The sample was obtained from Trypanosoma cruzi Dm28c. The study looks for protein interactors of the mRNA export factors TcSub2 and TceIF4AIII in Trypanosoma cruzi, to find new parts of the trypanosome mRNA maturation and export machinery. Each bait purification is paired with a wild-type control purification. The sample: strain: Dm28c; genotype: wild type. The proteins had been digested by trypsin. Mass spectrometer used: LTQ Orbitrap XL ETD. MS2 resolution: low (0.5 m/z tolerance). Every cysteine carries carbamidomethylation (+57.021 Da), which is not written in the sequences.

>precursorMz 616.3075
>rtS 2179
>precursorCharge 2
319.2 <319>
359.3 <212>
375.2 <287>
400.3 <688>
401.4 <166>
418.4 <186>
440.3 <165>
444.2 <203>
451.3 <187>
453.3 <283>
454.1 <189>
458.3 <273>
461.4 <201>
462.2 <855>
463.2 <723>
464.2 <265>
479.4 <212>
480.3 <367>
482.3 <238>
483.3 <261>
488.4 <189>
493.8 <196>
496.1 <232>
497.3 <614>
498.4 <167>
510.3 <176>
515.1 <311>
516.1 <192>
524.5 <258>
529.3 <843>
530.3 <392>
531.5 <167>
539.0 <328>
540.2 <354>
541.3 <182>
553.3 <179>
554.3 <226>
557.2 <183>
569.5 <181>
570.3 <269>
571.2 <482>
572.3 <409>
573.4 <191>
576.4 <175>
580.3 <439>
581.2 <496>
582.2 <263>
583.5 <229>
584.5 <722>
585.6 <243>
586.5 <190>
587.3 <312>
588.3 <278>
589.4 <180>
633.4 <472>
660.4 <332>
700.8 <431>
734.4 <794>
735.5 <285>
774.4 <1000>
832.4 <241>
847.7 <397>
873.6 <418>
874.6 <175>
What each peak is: b4 (359.3), y4 (400.3), y4+i (401.4), b5-18 (440.3), b5 (458.3), y9(2+) (493.8), y5 (529.3), y5+i (530.3), b6-18 (554.3), y6 (660.4), y7 (774.4), b8 (832.4), y8 (873.6), y8+i (874.6)
Candidate peptides: {"SSALVNMEPAGR": "99%"}
Modifications: none
Calculated monoisotopic mass: 1230.6027 Da
Error: -1.8 ppm
Intensity explained: 25%
Bonds covered: 6 of 11
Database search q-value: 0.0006
Protein: SAM domain-containing protein (TCDM_00291, V5C230)
Species: Trypanosoma cruzi
Order not shown by the fragments: S1-A3, P9-R12